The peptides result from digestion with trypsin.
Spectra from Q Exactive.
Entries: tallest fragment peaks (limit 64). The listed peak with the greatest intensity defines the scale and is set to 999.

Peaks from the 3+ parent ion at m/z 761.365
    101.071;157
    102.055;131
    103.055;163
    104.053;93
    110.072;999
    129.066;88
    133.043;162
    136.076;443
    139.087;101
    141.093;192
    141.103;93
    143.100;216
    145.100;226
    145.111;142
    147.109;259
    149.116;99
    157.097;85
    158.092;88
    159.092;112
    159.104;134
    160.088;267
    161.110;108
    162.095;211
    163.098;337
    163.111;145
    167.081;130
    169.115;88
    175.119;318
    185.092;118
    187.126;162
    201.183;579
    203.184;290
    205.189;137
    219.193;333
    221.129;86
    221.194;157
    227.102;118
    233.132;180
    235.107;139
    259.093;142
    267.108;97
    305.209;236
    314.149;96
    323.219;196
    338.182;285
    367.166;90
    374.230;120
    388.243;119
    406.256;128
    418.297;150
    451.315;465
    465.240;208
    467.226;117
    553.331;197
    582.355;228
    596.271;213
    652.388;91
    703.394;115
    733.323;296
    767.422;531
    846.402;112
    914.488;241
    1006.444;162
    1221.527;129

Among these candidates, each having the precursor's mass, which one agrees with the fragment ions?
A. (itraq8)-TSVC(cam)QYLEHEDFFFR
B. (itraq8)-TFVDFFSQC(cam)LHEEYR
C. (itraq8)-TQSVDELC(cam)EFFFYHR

The answer is (itraq8)-TFVDFFSQC(cam)LHEEYR, option B. The b and y ion matches total 2 for A, 14 for B and 2 for C.

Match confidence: 99%
Fragment ions:
| m/z | ion |
|---|---|
| 110.072 | imm(H) |
| 767.422 | b4 |
| 136.076 | imm(Y) |
| 175.119 | y1 |
| 733.323 | y5 |
| 338.182 | y2 |
| 914.488 | b5 |
| 596.271 | y4 |
| 553.331 | b2 |
| 133.043 | imm(C(cam)) |
| 1006.444 | y7 |
| 101.071 | imm(Q) |
| 102.055 | imm(E) |
| 1221.527 | y9 |
| 406.256 | b1 |
| 467.226 | y3 |
| 846.402 | y6 |
| 652.388 | b3 |
| 367.166 | y5²⁺ |
| 158.092 | y1-NH3 |